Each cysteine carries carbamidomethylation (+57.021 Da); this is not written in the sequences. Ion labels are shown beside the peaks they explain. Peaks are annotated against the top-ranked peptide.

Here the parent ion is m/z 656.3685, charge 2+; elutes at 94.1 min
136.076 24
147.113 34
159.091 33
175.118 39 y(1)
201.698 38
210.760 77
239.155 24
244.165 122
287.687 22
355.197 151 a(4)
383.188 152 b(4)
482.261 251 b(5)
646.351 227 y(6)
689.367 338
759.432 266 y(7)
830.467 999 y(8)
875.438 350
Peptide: (-17.03)-QASLVALEALASR
Estimated confidence: 90%
Modified residues: cyclisation to pyroglutamate on the N-terminus
Elemental formula: C57H98N16O19
Calculated mass: 1310.7194 Da
Share of listed intensity explained: 66%
Bond coverage: 5 of 12
Neutral mass: 1310.722 Da

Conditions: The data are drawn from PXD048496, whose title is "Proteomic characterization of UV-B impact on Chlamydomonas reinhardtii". Derived from Chlamydomonas reinhardtii. Conditions of this sample: material: cells, membrane-enriched pellet; treatment: control (UV-B blocked); time: 16 h; medium: High Salt Medium. enzyme=trypsin. Acquisition instrument: Q Exactive HF.